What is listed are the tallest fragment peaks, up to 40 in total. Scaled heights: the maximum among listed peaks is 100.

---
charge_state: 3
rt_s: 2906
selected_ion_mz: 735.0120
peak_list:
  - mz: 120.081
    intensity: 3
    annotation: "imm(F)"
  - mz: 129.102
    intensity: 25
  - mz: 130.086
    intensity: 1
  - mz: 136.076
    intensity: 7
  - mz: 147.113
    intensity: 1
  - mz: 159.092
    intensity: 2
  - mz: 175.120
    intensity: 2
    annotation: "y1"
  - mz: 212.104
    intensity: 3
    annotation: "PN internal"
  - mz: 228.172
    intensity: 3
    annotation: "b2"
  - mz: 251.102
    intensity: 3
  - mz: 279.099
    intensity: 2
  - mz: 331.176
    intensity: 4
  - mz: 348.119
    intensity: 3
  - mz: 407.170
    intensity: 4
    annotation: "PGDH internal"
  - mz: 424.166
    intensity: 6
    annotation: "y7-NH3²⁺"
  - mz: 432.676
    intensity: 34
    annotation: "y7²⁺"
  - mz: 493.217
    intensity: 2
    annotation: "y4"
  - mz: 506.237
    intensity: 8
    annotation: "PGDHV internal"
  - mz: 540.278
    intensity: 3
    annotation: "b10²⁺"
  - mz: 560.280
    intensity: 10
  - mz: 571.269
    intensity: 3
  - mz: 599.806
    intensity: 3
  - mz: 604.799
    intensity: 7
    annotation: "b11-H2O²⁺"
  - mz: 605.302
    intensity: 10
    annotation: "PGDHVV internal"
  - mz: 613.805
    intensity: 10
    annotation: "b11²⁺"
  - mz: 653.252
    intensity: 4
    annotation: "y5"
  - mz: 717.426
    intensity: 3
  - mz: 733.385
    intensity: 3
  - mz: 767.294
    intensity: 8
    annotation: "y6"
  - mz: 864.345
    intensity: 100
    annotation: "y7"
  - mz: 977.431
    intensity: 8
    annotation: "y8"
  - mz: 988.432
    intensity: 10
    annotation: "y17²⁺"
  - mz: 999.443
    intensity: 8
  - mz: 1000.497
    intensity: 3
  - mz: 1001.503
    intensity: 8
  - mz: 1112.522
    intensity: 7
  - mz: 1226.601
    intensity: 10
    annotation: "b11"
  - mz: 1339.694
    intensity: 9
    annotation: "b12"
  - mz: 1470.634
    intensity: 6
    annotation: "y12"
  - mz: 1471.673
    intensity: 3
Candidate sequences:
- VKPGDHVVC(+57.02)SFIPNC(+57.02)GTC(+57.02)R 99%
PTMs: carbamidomethylation on C9, carbamidomethylation on C15 and carbamidomethylation on C18; Calculated mass: 2202.0132 Da; Bonds covered: 9 of 18; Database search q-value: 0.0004

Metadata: Proteins were cut into peptides with trypsin. Peptides were fragmented with HCD and the spectra were recorded on Q Exactive.